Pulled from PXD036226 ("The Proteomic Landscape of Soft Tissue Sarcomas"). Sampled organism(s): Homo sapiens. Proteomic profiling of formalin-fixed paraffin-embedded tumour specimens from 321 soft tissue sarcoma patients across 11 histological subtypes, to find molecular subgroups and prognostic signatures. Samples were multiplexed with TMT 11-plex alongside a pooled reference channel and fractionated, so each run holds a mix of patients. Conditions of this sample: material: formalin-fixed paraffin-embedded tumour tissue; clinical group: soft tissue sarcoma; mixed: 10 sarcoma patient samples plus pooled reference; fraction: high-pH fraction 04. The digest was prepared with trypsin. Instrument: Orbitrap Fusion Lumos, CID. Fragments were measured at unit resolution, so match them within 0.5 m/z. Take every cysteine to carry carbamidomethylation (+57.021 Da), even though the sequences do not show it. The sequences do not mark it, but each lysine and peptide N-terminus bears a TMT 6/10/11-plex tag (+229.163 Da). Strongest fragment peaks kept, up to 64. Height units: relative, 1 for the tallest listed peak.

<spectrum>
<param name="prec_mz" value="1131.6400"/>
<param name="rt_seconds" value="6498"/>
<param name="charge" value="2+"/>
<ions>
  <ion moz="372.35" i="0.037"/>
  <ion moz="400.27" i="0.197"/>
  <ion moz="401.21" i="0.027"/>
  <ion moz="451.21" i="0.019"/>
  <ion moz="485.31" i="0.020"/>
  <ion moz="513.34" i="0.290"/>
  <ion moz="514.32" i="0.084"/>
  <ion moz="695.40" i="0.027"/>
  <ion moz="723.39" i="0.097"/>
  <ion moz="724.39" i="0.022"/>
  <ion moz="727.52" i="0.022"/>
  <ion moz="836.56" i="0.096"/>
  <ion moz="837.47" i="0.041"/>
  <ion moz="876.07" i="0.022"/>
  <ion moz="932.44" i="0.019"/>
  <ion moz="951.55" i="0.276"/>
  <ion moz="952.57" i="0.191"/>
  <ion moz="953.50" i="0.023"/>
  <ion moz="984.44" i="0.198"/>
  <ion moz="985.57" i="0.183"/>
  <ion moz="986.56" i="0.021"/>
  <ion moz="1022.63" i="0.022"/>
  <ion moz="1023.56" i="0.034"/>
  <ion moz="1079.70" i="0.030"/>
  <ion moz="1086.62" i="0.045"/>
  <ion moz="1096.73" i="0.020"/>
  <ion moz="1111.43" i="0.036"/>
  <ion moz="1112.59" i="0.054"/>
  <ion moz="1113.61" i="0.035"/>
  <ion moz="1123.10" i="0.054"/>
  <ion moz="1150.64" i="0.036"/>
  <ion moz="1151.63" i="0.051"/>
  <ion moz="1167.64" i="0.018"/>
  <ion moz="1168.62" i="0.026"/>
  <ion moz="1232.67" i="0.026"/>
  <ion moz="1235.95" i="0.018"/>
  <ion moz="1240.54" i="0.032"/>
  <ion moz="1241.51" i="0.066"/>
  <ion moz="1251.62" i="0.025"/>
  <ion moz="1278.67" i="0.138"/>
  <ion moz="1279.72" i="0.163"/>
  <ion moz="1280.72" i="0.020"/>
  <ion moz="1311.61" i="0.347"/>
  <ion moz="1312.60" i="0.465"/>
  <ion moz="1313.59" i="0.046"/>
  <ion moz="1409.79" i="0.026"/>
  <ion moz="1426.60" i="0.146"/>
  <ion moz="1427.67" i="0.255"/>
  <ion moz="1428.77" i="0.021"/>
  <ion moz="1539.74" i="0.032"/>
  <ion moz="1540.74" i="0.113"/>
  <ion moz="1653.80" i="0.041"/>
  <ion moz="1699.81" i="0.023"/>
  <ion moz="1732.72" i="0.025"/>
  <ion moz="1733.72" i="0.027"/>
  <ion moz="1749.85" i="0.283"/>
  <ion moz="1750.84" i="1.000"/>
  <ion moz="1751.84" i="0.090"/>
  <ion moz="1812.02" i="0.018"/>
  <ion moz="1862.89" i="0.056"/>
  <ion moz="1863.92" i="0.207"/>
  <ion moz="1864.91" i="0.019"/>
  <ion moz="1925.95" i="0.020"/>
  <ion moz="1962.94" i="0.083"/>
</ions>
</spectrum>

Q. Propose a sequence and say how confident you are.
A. AVLPLLDAQQPCYLLYR
Assignment confidence: 0.99

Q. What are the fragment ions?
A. a2 at 372.35, b2 at 400.27, b2+i at 401.21, y3 at 451.21, a3 at 485.31, b3 at 513.34, b3+i at 514.32, a5 at 695.40, b5 at 723.39, b5+i at 724.39, y5 at 727.52, b6 at 836.56, b6+i at 837.47, b7 at 951.55, b7+i at 952.57, y7 at 984.44, b8 at 1022.63, y8 at 1112.59, y8+i at 1113.61, b9 at 1150.64, y9 at 1240.54, b10 at 1278.67, y10 at 1311.61, y11 at 1426.60, y12 at 1539.74, y14 at 1749.85, b14 at 1812.02, y15 at 1862.89

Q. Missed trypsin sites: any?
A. None were missed.

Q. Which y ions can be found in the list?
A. y3, y5, y7, y8, y9, y10, y11, y12, y14 and y15.

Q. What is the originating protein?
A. Twinfilin-2 (TWF2, Q6IBS0), residues 56 to 72.